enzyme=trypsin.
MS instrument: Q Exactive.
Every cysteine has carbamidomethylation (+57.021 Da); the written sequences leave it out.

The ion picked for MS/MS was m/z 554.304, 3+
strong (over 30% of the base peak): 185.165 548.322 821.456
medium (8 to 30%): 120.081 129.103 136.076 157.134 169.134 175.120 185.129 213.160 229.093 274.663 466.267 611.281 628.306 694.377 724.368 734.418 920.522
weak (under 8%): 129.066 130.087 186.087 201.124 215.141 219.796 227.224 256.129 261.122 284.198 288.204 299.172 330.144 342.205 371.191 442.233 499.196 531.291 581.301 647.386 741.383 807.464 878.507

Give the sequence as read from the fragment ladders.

The precursor at m/z 554.304, charge 3+, has a neutral mass of 1659.890 Da.

Series: y; read from: C-terminus; start: water plus a proton (19.018):
y1 175.120: +156.102 = R
y2 288.204: +113.084 = L/I
y4 548.322: +260.118 = a gap that could be L/I + M(+15.99), or P + Y
y5 647.386: +99.064 = V
y6 734.418: +87.032 = S
y7 821.456: +87.038 = S
y8 920.522: +99.066 = V
Delta mass, final y ion to intact peptide (MH+): 740.38 = a gap (residues unknown)

With a proton (1.007) as the starting point, the b ladder from the N-terminus reads:
b2 229.093: +228.086 = a gap that could be M + P, or N + N
b3 330.144: +101.051 = T
b? 628.306: +298.162 = a gap (residues unknown)
b? 741.383: +113.077 = L/I

These steps get as far as (228.086 Da)T(298.162 Da)LVSSV(260.118 Da)LR, leaving the gaps open. Read L as L or I.

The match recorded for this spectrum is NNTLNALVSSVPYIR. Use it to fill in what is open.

- NN: calculated 228.086, observed 228.086
- LNA: calculated 298.164, observed 298.162
- PY: calculated 260.116, observed 260.118
Calculated mass 1659.894 Da; observed 1659.890 Da.

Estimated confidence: 99%
Annotation:
| m/z | ion |
|---|---|
| 175.12 | y1 |
| 288.20 | y2 |
| 548.32 | y4 |
| 274.66 | y4(2+) |
| 647.39 | y5 |
| 734.42 | y6 |
| 821.46 | y7 |
| 920.52 | y8 |
| 229.09 | b2 |
| 330.14 | b3 |
| 628.31 | b6 |
| 741.38 | b7 |
| 531.29 | y4-17 |
| 611.28 | b6-17 |
| 724.37 | b7-17 |
| 157.13 | int(AL-28) |
| 185.13 | int(AL) |
| 185.17 | int(LV-28) |
| 186.09 | int(NA) |
| 213.16 | int(LV) |
| 215.14 | int(TL) |
| 261.12 | int(PY) |
| 284.20 | int(ALV) |
| 299.17 | int(LNA) |
| 371.19 | int(SSVP) |
| 136.08 | imm. Y |